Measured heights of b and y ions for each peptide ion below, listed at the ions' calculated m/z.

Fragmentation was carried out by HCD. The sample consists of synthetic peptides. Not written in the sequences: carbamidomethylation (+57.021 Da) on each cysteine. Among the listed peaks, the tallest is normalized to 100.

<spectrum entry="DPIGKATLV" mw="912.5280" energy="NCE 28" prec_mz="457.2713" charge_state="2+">
<ions>
<p MZ="118.086" i="65" ann="y1"/>
<p MZ="213.087" i="59" ann="b2"/>
<p MZ="231.170" i="21" ann="y2"/>
<p MZ="326.171" i="21" ann="b3"/>
<p MZ="332.218" i="7" ann="y3"/>
<p MZ="342.190" i="7" ann="b7^2"/>
<p MZ="351.231" i="4" ann="y7^2"/>
<p MZ="383.193" i="6" ann="b4"/>
<p MZ="398.732" i="5" ann="b8^2"/>
<p MZ="399.758" i="61" ann="y8^2"/>
<p MZ="403.255" i="3" ann="y4"/>
<p MZ="511.287" i="5" ann="b5"/>
<p MZ="531.350" i="7" ann="y5"/>
<p MZ="582.325" i="9" ann="b6"/>
<p MZ="588.372" i="100" ann="y6"/>
<p MZ="683.372" i="35" ann="b7"/>
<p MZ="701.456" i="41" ann="y7"/>
<p MZ="796.456" i="18" ann="b8"/>
<p MZ="798.508" i="1" ann="y8"/>
</ions>
</spectrum>

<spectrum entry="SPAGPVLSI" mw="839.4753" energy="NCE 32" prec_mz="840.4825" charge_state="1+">
<ions>
<p MZ="185.092" i="23" ann="b2"/>
<p MZ="219.134" i="13" ann="y2"/>
<p MZ="256.129" i="22" ann="b3"/>
<p MZ="313.151" i="47" ann="b4"/>
<p MZ="332.218" i="22" ann="y3"/>
<p MZ="410.203" i="17" ann="b5"/>
<p MZ="509.272" i="100" ann="b6"/>
<p MZ="528.339" i="40" ann="y5"/>
<p MZ="585.361" i="20" ann="y6"/>
<p MZ="622.356" i="63" ann="b7"/>
<p MZ="656.398" i="3" ann="y7"/>
<p MZ="709.388" i="16" ann="b8"/>
<p MZ="753.451" i="17" ann="y8"/>
</ions>
</spectrum>

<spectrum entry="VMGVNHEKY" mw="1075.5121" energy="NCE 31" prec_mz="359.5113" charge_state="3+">
<ions>
<p MZ="182.081" i="100" ann="y1"/>
<p MZ="231.116" i="9" ann="b2"/>
<p MZ="288.138" i="9" ann="b3"/>
<p MZ="288.642" i="76" ann="y4^2"/>
<p MZ="310.176" i="40" ann="y2"/>
<p MZ="345.664" i="22" ann="y5^2"/>
<p MZ="395.198" i="47" ann="y6^2"/>
<p MZ="423.709" i="53" ann="y7^2"/>
<p MZ="439.219" i="20" ann="y3"/>
<p MZ="489.229" i="18" ann="y8^2"/>
<p MZ="576.278" i="47" ann="y4"/>
<p MZ="690.321" i="38" ann="y5"/>
<p MZ="789.389" i="11" ann="y6"/>
<p MZ="846.410" i="51" ann="y7"/>
</ions>
</spectrum>

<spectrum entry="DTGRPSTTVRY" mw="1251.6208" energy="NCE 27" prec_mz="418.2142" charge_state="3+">
<ions>
<p MZ="217.082" i="5" ann="b2"/>
<p MZ="269.653" i="1" ann="y4^2"/>
<p MZ="338.182" i="2" ann="y2"/>
<p MZ="412.219" i="5" ann="y7^2"/>
<p MZ="430.204" i="1" ann="b4"/>
<p MZ="437.251" i="16" ann="y3"/>
<p MZ="490.270" i="2" ann="y8^2"/>
<p MZ="518.780" i="100" ann="y9^2"/>
<p MZ="538.298" i="11" ann="y4"/>
<p MZ="569.304" i="14" ann="y10^2"/>
<p MZ="614.289" i="1" ann="b6"/>
<p MZ="639.346" i="2" ann="y5"/>
<p MZ="726.378" i="2" ann="y6"/>
<p MZ="823.431" i="4" ann="y7"/>
</ions>
</spectrum>